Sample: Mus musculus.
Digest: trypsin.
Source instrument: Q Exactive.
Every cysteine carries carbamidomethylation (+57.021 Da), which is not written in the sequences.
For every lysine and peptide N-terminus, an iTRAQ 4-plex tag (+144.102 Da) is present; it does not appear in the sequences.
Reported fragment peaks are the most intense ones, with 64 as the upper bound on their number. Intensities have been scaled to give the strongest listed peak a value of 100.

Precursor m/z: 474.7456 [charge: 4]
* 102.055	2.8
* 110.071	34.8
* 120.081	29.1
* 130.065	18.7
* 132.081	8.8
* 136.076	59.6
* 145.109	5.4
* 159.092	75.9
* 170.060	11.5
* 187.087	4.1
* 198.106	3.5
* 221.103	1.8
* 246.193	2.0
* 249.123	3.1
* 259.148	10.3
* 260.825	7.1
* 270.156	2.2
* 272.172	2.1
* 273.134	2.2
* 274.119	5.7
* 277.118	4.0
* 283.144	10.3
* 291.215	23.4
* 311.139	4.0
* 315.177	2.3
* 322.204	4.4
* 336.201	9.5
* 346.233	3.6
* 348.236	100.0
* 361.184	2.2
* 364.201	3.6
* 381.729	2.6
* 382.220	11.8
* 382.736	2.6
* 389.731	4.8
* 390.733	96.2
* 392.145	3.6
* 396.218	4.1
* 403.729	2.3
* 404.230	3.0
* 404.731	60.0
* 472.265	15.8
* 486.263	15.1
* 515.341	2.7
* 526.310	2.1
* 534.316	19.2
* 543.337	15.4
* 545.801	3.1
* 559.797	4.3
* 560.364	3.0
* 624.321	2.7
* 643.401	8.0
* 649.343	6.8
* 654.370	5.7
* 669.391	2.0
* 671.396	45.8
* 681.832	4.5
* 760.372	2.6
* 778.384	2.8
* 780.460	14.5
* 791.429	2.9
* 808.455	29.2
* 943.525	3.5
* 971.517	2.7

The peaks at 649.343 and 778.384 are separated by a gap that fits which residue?
With a residue mass of 129.043, glutamate (E) matches the gap of 129.041.

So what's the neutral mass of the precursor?
1894.953 Da [(m/z − 1.00728) × 4].

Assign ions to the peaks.
- y1 +K, 291.22
- y2 +G, 348.24
- y3 +W, 534.32
- y4 +D, 649.34
- y5 +E, 778.38
- b3 +RIE, 543.34
- b3^2+, 272.17
- b4 +Q, 671.40
- b4^2+, 336.20
- b5 +H, 808.46
- b5^2+, 404.73
- b5^3+, 270.16
- b6 +Y, 971.52
- b6^2+, 486.26
- b7^2+ +F, 559.80
- b8^2+ +E, 624.32
- b9^2+ +D, 681.83
- y3-17^2+, 259.15
- y5-18, 760.37
- b3-17, 526.31
- b4-17, 654.37
- b5-17, 791.43
- b5-17^2+, 396.22
- a3, 515.34
- a4, 643.40
- a5, 780.46
- a6, 943.53
- int. FE-28, 249.12
- int. FE, 277.12
- int. YF-28, 283.14
- int. YF, 311.14
- int. FED, 392.15
- immonium E, 102.06
- immonium H, 110.07
- immonium F, 120.08
- immonium Y, 136.08
- immonium W, 159.09
- whole tag, 145.11

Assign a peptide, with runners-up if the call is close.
{"RIEQHYFEDWGK": 0.99}

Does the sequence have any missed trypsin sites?
1 (after R1).

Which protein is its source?
Metaxin-2 (Mtx2, O88441), residues 248 to 259.

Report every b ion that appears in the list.
b3, b4, b5, b6, b7, b8 and b9.

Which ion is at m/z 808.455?
Identity of m/z 808.455: b5 - the first 5 residues (RIEQH), charge 1+.